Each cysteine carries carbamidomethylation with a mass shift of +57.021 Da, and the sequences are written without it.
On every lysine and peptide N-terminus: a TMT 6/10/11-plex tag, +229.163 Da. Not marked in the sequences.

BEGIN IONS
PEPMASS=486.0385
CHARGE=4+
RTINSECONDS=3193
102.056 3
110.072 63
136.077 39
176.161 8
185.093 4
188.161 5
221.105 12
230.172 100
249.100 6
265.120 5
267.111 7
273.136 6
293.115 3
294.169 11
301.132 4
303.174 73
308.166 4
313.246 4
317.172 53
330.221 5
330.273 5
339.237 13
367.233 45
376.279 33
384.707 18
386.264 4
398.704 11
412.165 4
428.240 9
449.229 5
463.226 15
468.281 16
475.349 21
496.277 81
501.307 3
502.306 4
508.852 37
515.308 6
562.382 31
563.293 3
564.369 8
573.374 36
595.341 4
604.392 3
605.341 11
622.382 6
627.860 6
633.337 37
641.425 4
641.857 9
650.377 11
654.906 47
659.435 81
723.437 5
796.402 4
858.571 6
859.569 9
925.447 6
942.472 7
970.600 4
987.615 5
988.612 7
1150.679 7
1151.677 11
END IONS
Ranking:
1. HEHYEKPSVK, probability 99%
Mass error: +8.3 ppm; Matched intensity: 78%; Bond coverage: 9 of 9; Source protein: Small ribosomal subunit protein bS21 (rpsU, B8FUM7); Protein's organism: Desulfitobacterium hafniense; Neutral mass: 1940.125 Da; Order not fixed by the main ion series: none
Matched peaks: {"102.056": "immonium E", "110.072": "immonium H", "136.077": "immonium Y", "185.093": "internal PS", "230.172": "cleaved tag", "249.100": "internal EH-18", "265.120": "internal YE-28", "267.111": "internal EH", "273.136": "internal HY-28", "293.115": "internal YE", "301.132": "internal HY", "308.166": "b3-18^2", "317.172": "b3^2", "330.221": "y4^2", "339.237": "a1", "367.233": "b1", "376.279": "y1", "398.704": "b4^2", "428.240": "b6^3", "463.226": "b5^2", "468.281": "a2", "475.349": "y2", "496.277": "b2", "508.852": "y5^2", "562.382": "y3", "564.369": "y6-18^2", "573.374": "y6^2", "605.341": "a3", "633.337": "b3", "641.425": "y4-18", "641.857": "b6^2", "650.377": "internal YEK", "654.906": "y7^2", "659.435": "y4", "723.437": "y8^2", "796.402": "b4", "925.447": "b5"}

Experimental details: The biological material was derived from Desulfitobacterium hafniense DCB-2. The peptides come from proteins digested with trypsin. Instrument and fragmentation method: Orbitrap Fusion Lumos, HCD.